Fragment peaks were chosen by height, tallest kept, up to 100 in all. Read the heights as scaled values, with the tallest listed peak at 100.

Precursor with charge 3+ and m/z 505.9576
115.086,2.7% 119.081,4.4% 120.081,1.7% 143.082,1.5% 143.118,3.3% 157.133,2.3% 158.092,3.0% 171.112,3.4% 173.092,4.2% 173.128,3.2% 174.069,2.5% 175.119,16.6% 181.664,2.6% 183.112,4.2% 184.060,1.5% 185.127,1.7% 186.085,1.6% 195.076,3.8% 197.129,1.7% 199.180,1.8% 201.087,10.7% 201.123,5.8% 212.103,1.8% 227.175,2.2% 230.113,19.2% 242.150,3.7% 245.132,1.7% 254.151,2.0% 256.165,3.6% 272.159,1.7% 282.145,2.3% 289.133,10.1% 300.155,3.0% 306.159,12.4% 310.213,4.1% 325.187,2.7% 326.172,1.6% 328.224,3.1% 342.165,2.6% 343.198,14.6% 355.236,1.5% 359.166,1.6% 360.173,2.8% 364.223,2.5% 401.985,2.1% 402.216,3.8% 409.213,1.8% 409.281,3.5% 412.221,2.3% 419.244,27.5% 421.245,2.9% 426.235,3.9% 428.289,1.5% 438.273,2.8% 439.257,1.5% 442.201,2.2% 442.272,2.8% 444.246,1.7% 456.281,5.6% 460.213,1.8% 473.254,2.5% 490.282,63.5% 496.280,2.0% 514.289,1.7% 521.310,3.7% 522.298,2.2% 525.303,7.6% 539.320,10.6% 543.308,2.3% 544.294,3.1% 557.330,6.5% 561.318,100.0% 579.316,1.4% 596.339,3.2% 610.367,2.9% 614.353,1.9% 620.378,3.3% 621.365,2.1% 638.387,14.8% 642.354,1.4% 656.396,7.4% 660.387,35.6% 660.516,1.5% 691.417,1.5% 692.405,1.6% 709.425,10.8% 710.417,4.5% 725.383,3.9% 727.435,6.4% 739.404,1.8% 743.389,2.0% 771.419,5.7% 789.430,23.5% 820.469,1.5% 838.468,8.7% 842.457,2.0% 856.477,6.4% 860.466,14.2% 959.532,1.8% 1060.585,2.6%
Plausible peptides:
  TQLLTVAEVAALMR (99%)
Formula: C66H118N18O20S; Theoretical neutral mass: 1514.8490 Da; Error: +1.3 ppm; Cleavages seen: 12 of 13; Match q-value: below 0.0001; Protein match: Putative DNA-binding protein Rv0500A (Rv0500A, P9WKT7); Neutral mass: 1514.851 Da; Order taken from the database: T1-Q2
Fragment annotation:
561.318 y5+
490.282 y4+
660.387 y6+
419.244 y3+
789.430 y7+
230.113 b2+
175.119 y1+
638.387 b6-H2O+
343.198 b3+
860.466 y8+
306.159 y2+
709.425 b7-H2O+
201.087 int AE
539.320 b5-H2O+
289.133 y2-NH3+
838.468 b8-H2O+
656.396 b6+
557.330 b5+
856.477 b8+
727.435 b7+
201.123 int TV
771.419 y7-H2O+
456.281 b4+
173.092 int AE-CO
183.112 int TV-H2O
310.213 int LLT-H2O
402.216 y3-NH3+
242.150 int QL
256.165 int AAL
171.112 int VA
143.118 int VA-CO
173.128 int TV-CO
328.224 int LLT
544.294 y5-NH3+
158.092 y1-NH3+
300.155 int VAE
438.273 b4-H2O+
325.187 b3-H2O+
115.086 int AA-CO
1060.585 y10+
473.254 y4-NH3+
157.133 int AL-CO
282.145 int VAE-H2O
227.175 int LL
254.151 int TVA-H2O
842.457 y8-H2O+
212.103 b2-H2O+
959.532 y9+
199.180 int LL-CO
245.132 int LM
185.127 int AL
272.159 int TVA
326.172 b3-NH3+
439.257 b4-NH3+
143.082 int AA
355.236 int QLL
428.289 a4+

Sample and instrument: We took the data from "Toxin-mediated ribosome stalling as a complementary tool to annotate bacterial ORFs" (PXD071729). Sample: Mycobacterium tuberculosis H37Rv. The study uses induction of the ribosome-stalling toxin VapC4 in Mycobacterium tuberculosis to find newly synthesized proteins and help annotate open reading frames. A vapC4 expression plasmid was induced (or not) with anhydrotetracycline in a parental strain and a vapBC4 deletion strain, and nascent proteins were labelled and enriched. Digestion was done with trypsin. Instrument = Orbitrap Eclipse.